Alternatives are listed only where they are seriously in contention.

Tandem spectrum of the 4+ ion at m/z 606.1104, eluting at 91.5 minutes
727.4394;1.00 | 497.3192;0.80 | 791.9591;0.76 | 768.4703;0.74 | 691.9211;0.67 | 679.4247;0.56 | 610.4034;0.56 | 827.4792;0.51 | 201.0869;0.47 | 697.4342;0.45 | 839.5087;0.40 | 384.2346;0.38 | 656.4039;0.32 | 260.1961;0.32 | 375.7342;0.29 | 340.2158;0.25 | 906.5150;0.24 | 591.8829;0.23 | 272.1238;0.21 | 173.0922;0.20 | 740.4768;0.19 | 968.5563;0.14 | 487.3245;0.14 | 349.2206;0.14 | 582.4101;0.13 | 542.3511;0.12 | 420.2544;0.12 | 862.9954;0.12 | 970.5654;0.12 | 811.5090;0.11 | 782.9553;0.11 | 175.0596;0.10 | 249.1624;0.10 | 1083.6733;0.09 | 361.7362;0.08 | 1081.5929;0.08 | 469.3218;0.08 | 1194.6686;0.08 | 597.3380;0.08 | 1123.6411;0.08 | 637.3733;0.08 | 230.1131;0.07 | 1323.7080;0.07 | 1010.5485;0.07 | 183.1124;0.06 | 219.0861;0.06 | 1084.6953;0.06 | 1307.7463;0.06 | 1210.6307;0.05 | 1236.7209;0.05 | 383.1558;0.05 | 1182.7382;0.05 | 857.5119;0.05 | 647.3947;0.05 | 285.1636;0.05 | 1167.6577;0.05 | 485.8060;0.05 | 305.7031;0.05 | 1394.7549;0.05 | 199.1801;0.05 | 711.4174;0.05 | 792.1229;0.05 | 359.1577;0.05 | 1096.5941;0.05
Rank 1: RQVLLSAAEAAEVILRVDNIIK, probability 99%
Calculated mass: 2420.4115 Da
Bond coverage: 16 of 21
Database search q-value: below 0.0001
From protein: T-complex protein 1 subunit beta (CCT2, P78371)
Neutral mass: 2420.412 Da
Order taken from the database: R1-Q2, R16-D18, N19-I20, I21-K22
Fragment annotation: 727.4394 y13²⁺, 497.3192 b4, 791.9591 y14²⁺, 768.4703 b7, 691.9211 y12²⁺, 679.4247 b6-H2O, 610.4034 b5, 827.4792 y15²⁺, 201.0869 int(AE), 697.4342 b6, 839.5087 b8, 384.2346 b3, 656.4039 y11²⁺, 260.1961 y2, 375.7342 b7-H2O²⁺, 340.2158 b6-H2O²⁺, 906.5150 y17²⁺, 591.8829 y10²⁺, 272.1238 int(AAE), 173.0922 int(AE-CO), 740.4768 a7, 968.5563 b9, 487.3245 y4, 349.2206 b6²⁺, 582.4101 a5, 542.3511 y9²⁺, 420.2544 b8²⁺, 862.9954 y16²⁺, 811.5090 a8, 782.9553 b15²⁺, 249.1624 b4²⁺, 1083.6733 y9, 469.3218 a4, 230.1131 int(SAA), 857.5119 y7, 647.3947 y11-H2O²⁺, 285.1636 b2, 485.8060 y8²⁺, 305.7031 b5²⁺, 359.1577 int(SAAE)

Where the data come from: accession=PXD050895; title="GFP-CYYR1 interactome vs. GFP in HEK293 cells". Source species: Homo sapiens. Sample details: strain: HEK293; material: cell lysate; extract: GFP-Trap affinity pull-down. Protease for the digest: trypsin. Recorded with HCD fragmentation (instrument: Q Exactive HF-X).